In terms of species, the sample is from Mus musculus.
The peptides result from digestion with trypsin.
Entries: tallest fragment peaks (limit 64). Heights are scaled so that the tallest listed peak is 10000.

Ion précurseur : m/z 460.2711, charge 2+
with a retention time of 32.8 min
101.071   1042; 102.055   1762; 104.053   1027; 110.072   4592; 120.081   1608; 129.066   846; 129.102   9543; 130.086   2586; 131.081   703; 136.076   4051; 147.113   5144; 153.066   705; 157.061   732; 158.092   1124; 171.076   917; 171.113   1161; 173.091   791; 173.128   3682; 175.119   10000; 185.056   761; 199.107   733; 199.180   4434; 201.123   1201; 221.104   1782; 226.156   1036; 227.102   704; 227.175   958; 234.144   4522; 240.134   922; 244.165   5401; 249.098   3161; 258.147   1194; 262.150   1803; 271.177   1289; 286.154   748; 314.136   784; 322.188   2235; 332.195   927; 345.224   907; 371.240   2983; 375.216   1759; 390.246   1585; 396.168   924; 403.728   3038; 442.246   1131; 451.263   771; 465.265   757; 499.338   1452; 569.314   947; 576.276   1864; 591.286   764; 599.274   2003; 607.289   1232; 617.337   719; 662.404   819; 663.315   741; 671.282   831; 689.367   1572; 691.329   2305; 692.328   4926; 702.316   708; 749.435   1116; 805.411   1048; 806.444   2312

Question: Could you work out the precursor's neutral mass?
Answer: Subtract 1.00728 from the m/z and multiply the result by 2: 918.528 Da.

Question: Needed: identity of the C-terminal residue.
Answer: Arginine, i.e. R.

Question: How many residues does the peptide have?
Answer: Its length is 8 residues.

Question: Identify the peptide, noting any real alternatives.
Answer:
1) LGSYKPVR, 99%

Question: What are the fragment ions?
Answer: 175.119 y1; 371.240 y3; 499.338 y4; 662.404 y5; 749.435 y6; 375.216 y6²⁺; 806.444 y7; 403.728 y7²⁺; 171.113 b2; 258.147 b3; 158.092 y1-NH3; 240.134 b3-H2O; 451.263 precursor-H2O²⁺; 136.076 Imm-Y

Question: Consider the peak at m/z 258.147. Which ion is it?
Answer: The ion b3 gives the peak at m/z 258.147; it corresponds to the first 3 residues (LGS), charge 1+.

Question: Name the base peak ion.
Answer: The signal at m/z 175.119 is annotated y1: the last residue (R), charge 1+.

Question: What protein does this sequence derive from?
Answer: Endoplasmic reticulum-Golgi intermediate compartment protein 2 (Ergic2, Q9CR89), residues 349 to 356.

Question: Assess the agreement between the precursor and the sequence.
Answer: Computed m/z 460.2716, giving -1.1 ppm error.